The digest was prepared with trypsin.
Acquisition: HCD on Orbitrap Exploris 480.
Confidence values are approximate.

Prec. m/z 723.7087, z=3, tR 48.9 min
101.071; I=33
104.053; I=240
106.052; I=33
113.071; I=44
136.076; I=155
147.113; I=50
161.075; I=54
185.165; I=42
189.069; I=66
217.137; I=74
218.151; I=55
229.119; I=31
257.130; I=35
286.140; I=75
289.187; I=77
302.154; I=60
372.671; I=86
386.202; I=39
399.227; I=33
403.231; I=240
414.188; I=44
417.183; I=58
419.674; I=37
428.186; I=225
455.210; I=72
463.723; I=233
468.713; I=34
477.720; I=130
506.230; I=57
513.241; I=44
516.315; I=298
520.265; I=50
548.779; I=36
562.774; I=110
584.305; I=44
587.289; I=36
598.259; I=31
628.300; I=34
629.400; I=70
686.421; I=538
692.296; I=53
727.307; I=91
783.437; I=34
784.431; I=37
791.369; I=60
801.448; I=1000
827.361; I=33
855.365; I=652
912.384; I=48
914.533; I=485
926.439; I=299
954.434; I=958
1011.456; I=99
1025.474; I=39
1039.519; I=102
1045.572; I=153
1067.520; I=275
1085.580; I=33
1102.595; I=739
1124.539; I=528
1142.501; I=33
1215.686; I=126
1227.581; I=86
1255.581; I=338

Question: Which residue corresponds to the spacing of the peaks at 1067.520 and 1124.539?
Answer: A gap of 57.019 fits glycine (G), residue mass 57.021.

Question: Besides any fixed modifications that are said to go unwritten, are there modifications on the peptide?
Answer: No, there is none to report.

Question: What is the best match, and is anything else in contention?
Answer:
#1 YYRDEQVIGMIDGILNAAK [confident]

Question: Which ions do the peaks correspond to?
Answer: 801.448 -> y8; 954.434 -> b7; 1102.595 -> y11; 855.365 -> b6; 686.421 -> y7; 1124.539 -> b9; 914.533 -> y9; 1255.581 -> b10; 926.439 -> a7; 516.315 -> y5; 1067.520 -> b8; 104.053 -> Imm-M; 403.231 -> y4; 428.186 -> b6++; 136.076 -> Imm-Y; 1045.572 -> y10; 477.720 -> b7++; 1215.686 -> y12; 562.774 -> b9++; 1039.519 -> a8; 727.307 -> b5; 1227.581 -> a10; 289.187 -> y3; 286.140 -> int IDG; 629.400 -> y6; 189.069 -> int GM; 302.154 -> int IGM; 417.183 -> int GMID; 218.151 -> y2; 161.075 -> int GM-CO; 147.113 -> y1; 386.202 -> y4-NH3; 419.674 -> b6-NH3++; 468.713 -> b7-H2O++; 783.437 -> y8-H2O; 101.071 -> Imm-Q; 399.227 -> int IDGI; 229.119 -> int ID; 598.259 -> b4

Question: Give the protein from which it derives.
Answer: H(2)/formate:CoB-CoM heterodisulfide,ferredoxin reductase subunit A (hdrA, Q6LWL2, Methanococcus maripaludis), residues 636 to 654.

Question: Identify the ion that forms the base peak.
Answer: What appears at m/z 801.448 is y8, namely the last 8 residues (DGILNAAK), charge 1+.

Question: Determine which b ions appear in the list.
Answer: b4, b5, b6, b7, b8, b9 and b10.